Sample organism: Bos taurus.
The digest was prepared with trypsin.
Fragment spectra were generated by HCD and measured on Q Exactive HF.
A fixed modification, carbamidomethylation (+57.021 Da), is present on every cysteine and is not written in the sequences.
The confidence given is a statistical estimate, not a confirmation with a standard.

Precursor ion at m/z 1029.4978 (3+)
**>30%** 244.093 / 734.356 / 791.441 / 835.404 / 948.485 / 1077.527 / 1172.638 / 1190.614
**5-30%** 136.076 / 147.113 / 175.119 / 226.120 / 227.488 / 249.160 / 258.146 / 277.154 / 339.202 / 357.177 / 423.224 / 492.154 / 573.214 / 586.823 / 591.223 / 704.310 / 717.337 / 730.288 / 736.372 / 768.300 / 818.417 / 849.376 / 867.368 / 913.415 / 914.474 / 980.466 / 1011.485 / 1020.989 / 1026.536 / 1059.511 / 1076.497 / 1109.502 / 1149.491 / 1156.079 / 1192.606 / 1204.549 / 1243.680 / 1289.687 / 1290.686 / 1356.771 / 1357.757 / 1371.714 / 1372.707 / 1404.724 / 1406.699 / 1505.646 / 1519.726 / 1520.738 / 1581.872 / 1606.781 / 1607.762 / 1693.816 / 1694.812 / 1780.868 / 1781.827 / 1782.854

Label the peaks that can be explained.
147.113 y1 +K, 423.224 y3 +FE, 1172.638 y10, 586.823 y10^2, 1243.680 y11 +A, 1356.771 y12 +L, 1581.872 y14 +PQ, 791.441 y14^2, 1156.079 y19^2, 948.485 y23^3, 244.093 b2 +DQ, 357.177 b3 +L, 913.415 b7, 1204.549 b9 +YQ, 1505.646 b11 +WD, 258.146 y2-H2O, 339.202 internal PQL, 136.076 Y immonium

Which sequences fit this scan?
#1 DQLYQQHYQWDPQLAPTRPQGLFEK 0.90